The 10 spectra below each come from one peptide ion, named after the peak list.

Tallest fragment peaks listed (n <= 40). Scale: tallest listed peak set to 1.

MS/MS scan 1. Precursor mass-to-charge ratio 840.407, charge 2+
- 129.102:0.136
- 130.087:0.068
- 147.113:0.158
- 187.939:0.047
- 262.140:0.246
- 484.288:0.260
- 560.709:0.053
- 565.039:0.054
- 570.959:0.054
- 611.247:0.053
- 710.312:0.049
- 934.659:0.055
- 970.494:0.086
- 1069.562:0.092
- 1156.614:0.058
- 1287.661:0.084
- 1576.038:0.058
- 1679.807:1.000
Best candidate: RVLDGNVSEVSMMDK
How sure: 0.99
Competing matches: none
Matched peaks: {"y1-18": 129.10, "y1-17": 130.09, "y1": 147.11, "y2": 262.14, "b4": 484.29, "y5": 611.25, "y6": 710.31, "b9": 970.49, "b10": 1069.56, "prec": 1679.81}

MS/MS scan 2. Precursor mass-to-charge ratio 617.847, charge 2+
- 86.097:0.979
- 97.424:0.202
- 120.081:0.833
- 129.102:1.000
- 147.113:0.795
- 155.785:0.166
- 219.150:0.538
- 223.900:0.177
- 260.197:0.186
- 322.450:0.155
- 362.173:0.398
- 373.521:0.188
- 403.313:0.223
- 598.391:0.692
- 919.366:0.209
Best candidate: VFDM[+15.9949]KPAGIIK
How sure: 0.90
Competing matches: none
Matched peaks: {"immonium L/I": 86.10, "immonium F": 120.08, "y1-18": 129.10, "y1": 147.11, "a2": 219.15, "y2": 260.20, "b3": 362.17, "y6": 598.39}

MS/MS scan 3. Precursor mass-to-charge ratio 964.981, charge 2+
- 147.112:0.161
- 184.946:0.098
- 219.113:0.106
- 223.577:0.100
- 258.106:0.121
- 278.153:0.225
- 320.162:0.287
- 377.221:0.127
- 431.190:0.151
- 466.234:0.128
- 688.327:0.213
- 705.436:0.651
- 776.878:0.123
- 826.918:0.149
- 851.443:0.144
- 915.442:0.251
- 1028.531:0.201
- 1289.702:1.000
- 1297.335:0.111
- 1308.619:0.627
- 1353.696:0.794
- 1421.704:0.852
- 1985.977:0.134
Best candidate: VVDEADRSLHDALMVMK
How sure: 0.90
Competing matches: none
Matched peaks: {"y1": 147.11, "y2": 278.15, "y3": 377.22, "b14^2": 776.88, "y16^2": 915.44, "b12": 1308.62, "b13": 1421.70}

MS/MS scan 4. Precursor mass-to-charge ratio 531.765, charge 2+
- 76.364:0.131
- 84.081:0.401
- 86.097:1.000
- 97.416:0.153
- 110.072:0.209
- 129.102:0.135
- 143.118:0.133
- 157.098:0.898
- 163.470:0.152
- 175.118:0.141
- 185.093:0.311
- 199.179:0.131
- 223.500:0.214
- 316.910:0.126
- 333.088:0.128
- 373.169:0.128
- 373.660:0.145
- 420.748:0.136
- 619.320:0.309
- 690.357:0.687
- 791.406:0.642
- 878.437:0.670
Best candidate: SPSTALEAMR
How sure: 0.99
Competing matches: none
Matched peaks: {"immonium L/I": 86.10, "a2": 157.10, "y1": 175.12, "b2": 185.09, "b4": 373.17, "y5": 619.32, "y6": 690.36, "y7": 791.41, "y8": 878.44}

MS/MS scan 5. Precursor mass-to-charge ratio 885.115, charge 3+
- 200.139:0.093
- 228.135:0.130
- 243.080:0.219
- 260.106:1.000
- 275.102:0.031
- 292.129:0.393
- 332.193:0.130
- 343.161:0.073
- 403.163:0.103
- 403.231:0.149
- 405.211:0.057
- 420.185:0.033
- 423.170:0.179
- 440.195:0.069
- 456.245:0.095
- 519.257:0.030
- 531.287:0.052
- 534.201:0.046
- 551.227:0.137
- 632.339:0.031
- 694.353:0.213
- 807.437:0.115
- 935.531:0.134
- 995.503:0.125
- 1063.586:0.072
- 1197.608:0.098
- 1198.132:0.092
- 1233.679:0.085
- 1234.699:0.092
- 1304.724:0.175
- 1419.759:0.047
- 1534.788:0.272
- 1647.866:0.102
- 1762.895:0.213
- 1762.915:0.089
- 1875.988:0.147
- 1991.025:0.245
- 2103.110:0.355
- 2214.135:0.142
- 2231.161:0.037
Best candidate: MQYQINIDIDDAGLQKIYQAGQK
How sure: 0.99
Competing matches: none
Matched peaks: {"IN-28 internal": 200.14, "IN internal": 228.14, "b2-17": 243.08, "b2": 260.11, "QY internal": 292.13, "y3": 332.19, "NID internal": 343.16, "y4": 403.23, "YQI internal": 405.21, "QYQ internal": 420.19, "b3": 423.17, "INID internal": 456.25, "YQIN internal": 519.26, "y5": 531.29, "b4-17": 534.20, "b4": 551.23, "y6": 694.35, "y7": 807.44, "y8": 935.53, "y18^2": 995.50, "y9": 1063.59, "y21^2": 1197.61, "y11": 1233.68, "y12": 1304.72, "y13": 1419.76, "y14": 1534.79, "y15": 1647.87, "y16": 1762.90, "y17": 1875.99, "y19": 2103.11, "y20-17": 2214.14, "y20": 2231.16}

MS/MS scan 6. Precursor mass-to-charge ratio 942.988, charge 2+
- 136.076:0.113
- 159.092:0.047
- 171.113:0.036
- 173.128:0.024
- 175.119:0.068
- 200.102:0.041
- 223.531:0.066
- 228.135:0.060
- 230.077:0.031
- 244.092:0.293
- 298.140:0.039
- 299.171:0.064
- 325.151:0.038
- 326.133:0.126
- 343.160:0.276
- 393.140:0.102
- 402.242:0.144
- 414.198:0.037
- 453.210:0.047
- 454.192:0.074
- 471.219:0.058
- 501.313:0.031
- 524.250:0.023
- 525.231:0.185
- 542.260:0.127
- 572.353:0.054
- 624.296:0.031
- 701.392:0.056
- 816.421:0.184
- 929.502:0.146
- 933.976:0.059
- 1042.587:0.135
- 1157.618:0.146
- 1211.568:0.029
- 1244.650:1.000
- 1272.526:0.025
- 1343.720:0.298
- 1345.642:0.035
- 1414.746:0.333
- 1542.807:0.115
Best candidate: QDVQAVSDLLDEAVQVR
How sure: 0.99
Competing matches: none
Matched peaks: {"AV internal": 171.11, "y1": 175.12, "QA internal": 200.10, "VQ internal": 228.14, "b2": 244.09, "VQA internal": 299.17, "b3-18": 325.15, "b3-17": 326.13, "b3": 343.16, "y3": 402.24, "DVQA internal": 414.20, "b4-18": 453.21, "b4-17": 454.19, "b4": 471.22, "y4": 501.31, "b5-18": 524.25, "b5-17": 525.23, "b5": 542.26, "y5": 572.35, "b6-17": 624.30, "y6": 701.39, "y7": 816.42, "y8": 929.50, "prec-18^2": 933.98, "y9": 1042.59, "y10": 1157.62, "y11": 1244.65, "y12": 1343.72, "y13": 1414.75, "y14": 1542.81}

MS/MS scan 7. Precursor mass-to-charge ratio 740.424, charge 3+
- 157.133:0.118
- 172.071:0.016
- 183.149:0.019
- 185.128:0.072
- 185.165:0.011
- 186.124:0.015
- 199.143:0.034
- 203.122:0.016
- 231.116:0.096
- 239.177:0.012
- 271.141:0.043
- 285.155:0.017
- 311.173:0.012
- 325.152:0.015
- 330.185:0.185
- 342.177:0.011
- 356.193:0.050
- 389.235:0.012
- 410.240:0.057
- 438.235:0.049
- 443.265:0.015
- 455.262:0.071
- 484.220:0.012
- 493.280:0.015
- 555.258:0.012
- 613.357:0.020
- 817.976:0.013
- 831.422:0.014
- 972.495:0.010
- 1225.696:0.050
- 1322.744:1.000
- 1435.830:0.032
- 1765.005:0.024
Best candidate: ALGNVMVVIPPLAIGRNDLEK
How sure: 0.90
Competing matches: none
Matched peaks: {"a2": 157.13, "GN internal": 172.07, "b2": 185.13, "VV internal": 199.14, "VM-28 internal": 203.12, "VM internal": 231.12, "GNV internal": 271.14, "LGN internal": 285.16, "VMV internal": 330.19, "b4": 356.19, "y3": 389.24, "b5-17": 438.24, "b5": 455.26, "y11": 1225.70, "y12": 1322.74, "y13": 1435.83, "y16": 1765.01}

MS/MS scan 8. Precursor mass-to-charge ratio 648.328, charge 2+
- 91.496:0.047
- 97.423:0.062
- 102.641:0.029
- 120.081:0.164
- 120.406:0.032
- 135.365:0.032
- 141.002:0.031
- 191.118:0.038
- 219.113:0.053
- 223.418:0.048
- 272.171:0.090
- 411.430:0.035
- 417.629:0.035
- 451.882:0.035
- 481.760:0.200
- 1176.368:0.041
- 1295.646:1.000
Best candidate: FADSSNFVRPR
How sure: 0.90
Competing matches: none
Matched peaks: {"immonium F": 120.08, "a2": 191.12, "b2": 219.11, "y2": 272.17, "y8^2": 481.76, "prec": 1295.65}

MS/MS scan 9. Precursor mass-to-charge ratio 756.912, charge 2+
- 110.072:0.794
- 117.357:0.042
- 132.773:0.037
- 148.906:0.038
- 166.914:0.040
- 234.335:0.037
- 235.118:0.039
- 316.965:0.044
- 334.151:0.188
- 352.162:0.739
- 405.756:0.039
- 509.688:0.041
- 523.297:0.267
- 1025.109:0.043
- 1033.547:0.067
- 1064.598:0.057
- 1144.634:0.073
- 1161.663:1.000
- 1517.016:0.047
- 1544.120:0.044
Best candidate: DVHPTIIVDGYRK
How sure: 0.90
Competing matches: none
Matched peaks: {"immonium H": 110.07, "HP internal": 235.12, "b3-18": 334.15, "b3": 352.16, "y4": 523.30, "y9": 1064.60, "y10-17": 1144.63, "y10": 1161.66}

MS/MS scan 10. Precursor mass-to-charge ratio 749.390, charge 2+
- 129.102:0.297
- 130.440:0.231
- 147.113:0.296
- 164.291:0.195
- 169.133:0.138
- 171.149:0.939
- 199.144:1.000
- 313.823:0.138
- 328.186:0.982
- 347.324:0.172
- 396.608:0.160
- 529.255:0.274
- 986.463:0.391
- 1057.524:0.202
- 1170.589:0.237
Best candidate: VVEIAGHDVTAC[+57.0215]VK
How sure: 0.90
Competing matches: none
Matched peaks: {"y1-18": 129.10, "y1": 147.11, "a2": 171.15, "b2": 199.14, "b3": 328.19, "y10^2": 529.26, "y9": 986.46, "y10": 1057.52, "y11": 1170.59}

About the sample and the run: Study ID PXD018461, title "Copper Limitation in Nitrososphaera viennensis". Sample origin: Nitrososphaera viennensis EN76. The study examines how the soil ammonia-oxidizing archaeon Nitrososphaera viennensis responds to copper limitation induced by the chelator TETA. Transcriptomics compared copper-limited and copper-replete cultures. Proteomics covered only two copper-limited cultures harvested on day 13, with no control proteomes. Enzyme used for proteolysis: trypsin. Acquisition instrument: Q Exactive Plus. Multiply charged fragments may be listed at their singly charged m/z, since the data were charge-deconvoluted.